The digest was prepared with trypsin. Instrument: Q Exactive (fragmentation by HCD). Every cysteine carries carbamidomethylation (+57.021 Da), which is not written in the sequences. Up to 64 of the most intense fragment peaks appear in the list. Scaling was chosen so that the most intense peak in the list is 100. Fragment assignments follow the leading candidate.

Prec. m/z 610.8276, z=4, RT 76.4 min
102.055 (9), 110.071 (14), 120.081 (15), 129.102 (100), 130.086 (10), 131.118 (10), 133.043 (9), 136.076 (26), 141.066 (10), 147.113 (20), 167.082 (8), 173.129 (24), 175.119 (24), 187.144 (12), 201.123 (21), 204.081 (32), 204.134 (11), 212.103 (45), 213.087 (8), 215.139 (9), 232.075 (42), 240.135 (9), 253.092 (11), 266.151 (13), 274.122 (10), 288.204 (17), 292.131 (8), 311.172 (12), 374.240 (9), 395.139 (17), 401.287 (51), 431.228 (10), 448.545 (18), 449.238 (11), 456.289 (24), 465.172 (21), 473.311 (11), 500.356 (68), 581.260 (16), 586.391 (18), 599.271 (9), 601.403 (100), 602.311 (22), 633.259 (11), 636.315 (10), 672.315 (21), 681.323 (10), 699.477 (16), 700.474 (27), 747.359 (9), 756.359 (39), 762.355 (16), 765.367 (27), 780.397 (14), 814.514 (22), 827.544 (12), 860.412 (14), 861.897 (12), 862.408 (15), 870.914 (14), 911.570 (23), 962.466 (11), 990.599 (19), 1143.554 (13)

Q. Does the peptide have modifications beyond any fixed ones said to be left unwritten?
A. Yes, the following: deamidation on N5.

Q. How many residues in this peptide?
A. Peptide length = 22 residues.

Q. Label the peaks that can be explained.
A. 175.119 (y_1 +R); 288.204 (y_2 +L); 401.287 (y_3 +L); 500.356 (y_4 +V); 601.403 (y_5 +T); 700.474 (y_6 +V); 814.514 (y_7 +N); 911.570 (y_8 +P); 456.289 (y_8 2+); 599.271 (b_5); 449.238 (b_8 2+ +GKI); 681.323 (b_12 2+); 765.367 (b_14 2+ +PA); 870.914 (b_16 2+ +PN); 581.260 (b_5-H2O); 672.315 (b_12-H2O 2+); 756.359 (b_14-H2O 2+); 862.408 (b_16-NH3 2+); 962.466 (b_18-NH3 2+); 102.055 (a_1); 173.129 (int. VT-CO); 201.123 (int. VT); 212.103 (int. PN); 213.087 (int. PN(deam)); 253.092 (int. DH); 266.151 (int. PAP); 311.172 (int. PNV); 465.172 (int. PDHD); 110.071 (immonium H)

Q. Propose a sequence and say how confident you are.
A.
1. EEKPN(deam)GKIPDHDPAPNVTVLLR [0.95]

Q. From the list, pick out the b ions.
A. b5, b8, b12, b14 and b16.

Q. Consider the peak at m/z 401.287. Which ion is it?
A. m/z 401.287 is due to y_3, that is, the last 3 residues (LLR), charge 1+.